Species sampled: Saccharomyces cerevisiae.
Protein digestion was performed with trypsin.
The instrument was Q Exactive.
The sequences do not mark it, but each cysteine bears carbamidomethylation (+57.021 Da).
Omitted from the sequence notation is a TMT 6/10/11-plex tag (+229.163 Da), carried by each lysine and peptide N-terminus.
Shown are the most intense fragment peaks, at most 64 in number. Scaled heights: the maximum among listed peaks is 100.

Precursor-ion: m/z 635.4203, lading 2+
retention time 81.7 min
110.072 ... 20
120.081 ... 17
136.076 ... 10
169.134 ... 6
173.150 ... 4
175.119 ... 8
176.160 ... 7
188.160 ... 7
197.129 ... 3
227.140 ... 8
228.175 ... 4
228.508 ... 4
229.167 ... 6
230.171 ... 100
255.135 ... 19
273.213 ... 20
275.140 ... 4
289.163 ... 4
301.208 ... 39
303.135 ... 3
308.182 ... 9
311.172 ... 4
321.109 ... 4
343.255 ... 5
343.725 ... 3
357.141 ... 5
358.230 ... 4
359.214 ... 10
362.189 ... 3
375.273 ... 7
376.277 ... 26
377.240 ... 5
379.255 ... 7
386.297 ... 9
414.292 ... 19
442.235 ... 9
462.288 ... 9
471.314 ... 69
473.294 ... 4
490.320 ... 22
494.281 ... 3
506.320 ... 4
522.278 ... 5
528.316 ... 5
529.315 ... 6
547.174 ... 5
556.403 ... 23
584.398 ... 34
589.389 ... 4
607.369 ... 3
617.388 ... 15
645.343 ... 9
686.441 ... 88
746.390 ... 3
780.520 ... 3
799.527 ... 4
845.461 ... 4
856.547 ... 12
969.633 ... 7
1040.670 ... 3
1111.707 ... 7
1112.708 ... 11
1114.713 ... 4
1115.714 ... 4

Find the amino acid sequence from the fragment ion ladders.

Precursor at m/z 635.4203 and 2+, hence neutral mass 1268.826 Da.

y ladder (C-terminus first), start = water + proton (19.018):
y1 376.277: +357.259 = K(+229.16)
y2 490.320: +114.043 = N
y3 589.389: +99.069 = V
y4 686.441: +97.052 = P
y5 799.527: +113.086 = L/I
y6 856.547: +57.020 = G
y7 969.633: +113.086 = L/I
Difference between MH+ and the last y ion: 300.20 = A with the terminal +229.16

Start at 1.007 (a proton) and follow the b series from the N-terminus:
b1 301.208: +300.201 = A with the terminal +229.16
b2 414.292: +113.084 = L/I
b3 471.314: +57.022 = G
b4 584.398: +113.084 = L/I
b6 780.520: +196.122 = a gap (could be P + V, in either order)
MH+ - H2O - last b ion: 471.30 = a gap (could be K(+229.16) + N, in either order)

So the match is AIGIPVNK, and its mass works out to 1268.822 Da. The mass differences alone cannot distinguish L from I.

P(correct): 99%
Ions assigned: internal PV-CO 169.134, internal PV 197.129, whole tag 230.171, a1+ 273.213, b1+ 301.208, internal PVN 311.172, y4++ 343.725, y1+ 376.277, a2+ 386.297, b2+ 414.292, b3+ 471.314, y2-NH3+ 473.294, y2+ 490.320, a4+ 556.403, b4+ 584.398, y3+ 589.389, y4+ 686.441, b6+ 780.520, y5+ 799.527, y6+ 856.547, y7+ 969.633